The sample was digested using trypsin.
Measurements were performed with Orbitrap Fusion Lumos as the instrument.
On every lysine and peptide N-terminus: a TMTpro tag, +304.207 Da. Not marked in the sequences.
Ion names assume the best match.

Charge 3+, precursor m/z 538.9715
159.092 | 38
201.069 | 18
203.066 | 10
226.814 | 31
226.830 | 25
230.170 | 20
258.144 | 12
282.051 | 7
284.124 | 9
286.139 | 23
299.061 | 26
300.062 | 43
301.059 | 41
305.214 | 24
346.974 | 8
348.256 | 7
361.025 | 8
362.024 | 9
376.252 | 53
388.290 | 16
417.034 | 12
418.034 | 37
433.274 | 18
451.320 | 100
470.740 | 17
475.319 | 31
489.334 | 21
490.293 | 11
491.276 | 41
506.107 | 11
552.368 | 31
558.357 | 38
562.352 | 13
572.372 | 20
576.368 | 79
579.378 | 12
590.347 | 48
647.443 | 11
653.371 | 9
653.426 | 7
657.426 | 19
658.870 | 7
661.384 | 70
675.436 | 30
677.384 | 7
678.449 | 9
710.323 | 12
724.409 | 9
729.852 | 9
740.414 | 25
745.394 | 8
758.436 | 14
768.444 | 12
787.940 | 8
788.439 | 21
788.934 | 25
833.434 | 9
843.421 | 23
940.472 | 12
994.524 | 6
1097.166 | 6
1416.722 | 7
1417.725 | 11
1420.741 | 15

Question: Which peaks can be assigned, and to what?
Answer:
y1+: 451.320
b4+: 661.384
b1+: 376.252
b3+: 590.347
b2+: 491.276
imm. W: 159.092
y2+: 552.368
cleaved tag: 305.214
int(DVA): 286.139
a3+: 562.352
y4+: 768.444
a1+: 348.256

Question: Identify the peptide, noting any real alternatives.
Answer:
- ADVAWDTTK [near certain]

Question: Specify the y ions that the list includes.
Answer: y1, y2 and y4.

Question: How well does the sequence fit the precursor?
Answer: The computed m/z is 538.9709; the error is therefore +1.0 ppm.

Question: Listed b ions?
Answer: b1, b2, b3 and b4.

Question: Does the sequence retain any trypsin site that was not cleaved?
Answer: No.